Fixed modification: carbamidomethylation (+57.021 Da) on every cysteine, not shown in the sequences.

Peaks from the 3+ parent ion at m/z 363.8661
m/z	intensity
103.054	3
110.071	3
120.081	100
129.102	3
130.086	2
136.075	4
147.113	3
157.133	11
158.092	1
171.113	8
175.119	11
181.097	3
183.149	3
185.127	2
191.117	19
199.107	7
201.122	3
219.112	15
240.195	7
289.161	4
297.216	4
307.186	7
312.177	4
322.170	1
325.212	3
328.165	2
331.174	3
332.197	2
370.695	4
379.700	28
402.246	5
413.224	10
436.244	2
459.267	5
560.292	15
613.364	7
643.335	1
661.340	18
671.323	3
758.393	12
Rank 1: FALPTFTHR
Probability correct: 0.99
Calculated monoisotopic mass: 1088.5767 Da
Matched intensity: 81%
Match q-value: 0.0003
Peptide ends: one end was not made by the enzyme
Order not fixed by the main ion series: F1-A2
Fragment annotation:
103.054	3	?
110.071	3	Imm-H
120.081	100	Imm-F
129.102	3	?
130.086	2	?
136.075	4	?
147.113	3	?
157.133	11	internal AL-CO
158.092	1	y1-NH3
171.113	8	internal PT-CO
175.119	11	y1
181.097	3	internal PT-H2O
183.149	3	?
185.127	2	internal AL
191.117	19	a2
199.107	7	internal PT
201.122	3	?
219.112	15	b2
240.195	7	?
289.161	4	?
297.216	4	?
307.186	7	?
312.177	4	y2
322.170	1	y5-H2O^2
325.212	3	?
328.165	2	?
331.174	3	y5^2
332.197	2	b3
370.695	4	y6-H2O^2
379.700	28	y6^2
402.246	5	?
413.224	10	y3
436.244	2	y7^2
459.267	5	?
560.292	15	y4
613.364	7	?
643.335	1	y5-H2O
661.340	18	y5
671.323	3	?
758.393	12	y6

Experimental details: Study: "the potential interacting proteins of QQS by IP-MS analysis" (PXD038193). Organism(s): Arabidopsis thaliana. The sample: material: anthers; time: flower stage 12-15; genotype: wild type; extract: anti-FLAG immunoprecipitation. Peptides were generated by digestion with trypsin. MS2 spectra: HCD, acquired on LTQ.